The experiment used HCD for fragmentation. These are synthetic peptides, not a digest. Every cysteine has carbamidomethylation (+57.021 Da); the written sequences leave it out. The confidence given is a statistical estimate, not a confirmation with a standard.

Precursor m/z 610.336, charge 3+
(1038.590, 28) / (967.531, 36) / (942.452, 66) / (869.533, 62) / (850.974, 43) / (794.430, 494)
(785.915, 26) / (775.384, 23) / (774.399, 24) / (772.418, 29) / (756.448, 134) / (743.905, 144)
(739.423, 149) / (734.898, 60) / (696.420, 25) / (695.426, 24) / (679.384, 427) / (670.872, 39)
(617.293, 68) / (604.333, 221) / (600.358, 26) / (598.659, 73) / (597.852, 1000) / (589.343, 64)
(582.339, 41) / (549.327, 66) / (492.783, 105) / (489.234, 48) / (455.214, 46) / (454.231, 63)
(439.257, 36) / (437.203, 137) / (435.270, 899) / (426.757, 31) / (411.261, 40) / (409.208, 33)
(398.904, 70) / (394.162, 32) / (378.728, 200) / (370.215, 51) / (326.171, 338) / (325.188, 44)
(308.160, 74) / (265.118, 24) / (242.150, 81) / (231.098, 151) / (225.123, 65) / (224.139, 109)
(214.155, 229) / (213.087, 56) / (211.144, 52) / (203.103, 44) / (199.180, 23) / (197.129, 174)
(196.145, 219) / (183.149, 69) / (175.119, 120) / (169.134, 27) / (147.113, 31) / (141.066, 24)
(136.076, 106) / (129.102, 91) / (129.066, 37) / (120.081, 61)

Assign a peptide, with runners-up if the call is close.
QLTEYPLDIPLNTRR (prob. 0.99)

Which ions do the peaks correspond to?
136.08 (immonium Y); 175.12 (y1); 183.15 (PL-CO internal); 203.10 (TE-CO internal); 211.14 (PL internal); 213.09 (TE-H2O internal); 214.16 (a2); 224.14 (b2-H2O); 225.12 (b2-NH3); 231.10 (TE internal); 242.15 (b2); 325.19 (b3-H2O); 326.17 (b3-NH3); 370.22 (y6-NH3^2); 378.73 (y6^2); 394.16 (TEY internal); 426.76 (y7-NH3^2); 435.27 (y7^2); 439.26 (PLDI internal); 454.23 (b4-H2O); 455.21 (b4-NH3); 489.23 (YPLD internal); 492.78 (y8^2); 549.33 (y9^2); 582.34 (PLNTR internal); 589.34 (y10-NH3^2); 597.85 (y10^2); 604.33 (parent-H2O^3); 617.29 (b5-H2O); 670.87 (y11-NH3^2); 679.38 (y11^2); 734.90 (y12-H2O^2); 739.42 (y6-NH3); 743.91 (y12^2); 756.45 (y6); 785.92 (y13-NH3^2); 794.43 (y13^2); 850.97 (y14^2); 869.53 (y7); 942.45 (b8-H2O); 967.53 (y8-NH3)

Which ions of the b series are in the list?
b2.